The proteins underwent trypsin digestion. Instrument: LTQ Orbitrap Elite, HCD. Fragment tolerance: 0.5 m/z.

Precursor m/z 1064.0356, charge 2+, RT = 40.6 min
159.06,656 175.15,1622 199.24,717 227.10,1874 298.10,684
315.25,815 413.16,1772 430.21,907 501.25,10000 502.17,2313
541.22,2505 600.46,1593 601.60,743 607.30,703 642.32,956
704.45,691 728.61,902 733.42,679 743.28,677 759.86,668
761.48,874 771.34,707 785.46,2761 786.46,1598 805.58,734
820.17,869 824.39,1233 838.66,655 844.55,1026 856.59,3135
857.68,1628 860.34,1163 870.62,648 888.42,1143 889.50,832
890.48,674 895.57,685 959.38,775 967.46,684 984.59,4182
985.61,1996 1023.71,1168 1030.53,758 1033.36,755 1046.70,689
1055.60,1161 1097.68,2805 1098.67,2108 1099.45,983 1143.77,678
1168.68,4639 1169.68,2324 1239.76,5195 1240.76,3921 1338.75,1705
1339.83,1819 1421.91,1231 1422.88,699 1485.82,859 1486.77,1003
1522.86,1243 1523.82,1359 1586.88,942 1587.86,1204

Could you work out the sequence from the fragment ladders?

Neutral mass 2126.057 Da (precursor m/z 1064.0356, 2+).

y series, C-terminal end first, starting from the mass of water plus a proton (19.018):
y1 175.15: +156.13 = R
y 501.25: +326.10 = maybe Y + Y
y 600.46: +99.21 = V
y 728.61: +128.15 = K/Q
y 785.46: +56.85 = G
y 856.59: +71.13 = A
y 984.59: +128.00 = K/Q
y 1097.68: +113.09 = L/I
y 1168.68: +71.00 = A
y 1239.76: +71.08 = A
y 1338.75: +98.99 = V
y 1485.82: +147.07 = maybe F, or M(+15.99)
y 1586.88: +101.06 = T
Last y ion to whole peptide (MH+): 540.18 = unidentified residues

b ions read from the N-terminal end; the starting point is a proton (1.007):
b2 227.10: +226.09 = a gap, perhaps E + P, or L/I + L/I
b3 413.16: +186.06 = W
b4 541.22: +128.06 = K/Q
b5 642.32: +101.10 = T
b7 888.42: +246.10 = a gap, perhaps D + M, or F + V, or M(+15.99) + V
b8 959.38: +70.96 = A
b9 1030.53: +71.15 = A
b10 1143.77: +113.24 = L/I

Reading, N- to C-terminus: <gap 226.09>W(K/Q)T<gap 147.07>VAAL(K/Q)AG(K/Q)V<gap 326.10>R (unresolved stretches are given as masses). Leu and Ile weigh the same, so both are written L.

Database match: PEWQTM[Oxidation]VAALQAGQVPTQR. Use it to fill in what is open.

- PE: calculated 226.095, observed 226.09
- M[Oxidation]: calculated 147.035, observed 147.07
- PTQ: calculated 326.159, observed 326.10
Whole peptide: calculated 2126.058 Da, measured 2126.057.

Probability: 99%
Ions assigned:
| m/z | ion |
|---|---|
| 159.06 | imm. W |
| 175.15 | y1 |
| 199.24 | a2 |
| 227.10 | b2 |
| 413.16 | b3 |
| 501.25 | y4 |
| 502.17 | y4 13C |
| 541.22 | b4 |
| 600.46 | y5 |
| 601.60 | y5 13C |
| 642.32 | b5 |
| 728.61 | y6 |
| 771.34 | b6-H2O |
| 785.46 | y7 |
| 786.46 | y7 13C |
| 856.59 | y8 |
| 857.68 | y8 13C |
| 860.34 | a7 |
| 888.42 | b7 |
| 889.50 | b7 13C |
| 959.38 | b8 |
| 967.46 | y9-NH3 |
| 984.59 | y9 |
| 985.61 | y9 13C |
| 1030.53 | b9 |
| 1097.68 | y10 |
| 1098.67 | y10 13C |
| 1143.77 | b10 |
| 1168.68 | y11 |
| 1169.68 | y11 13C |
| 1239.76 | y12 |
| 1240.76 | y12 13C |
| 1338.75 | y13 |
| 1485.82 | y14 |
| 1586.88 | y15 |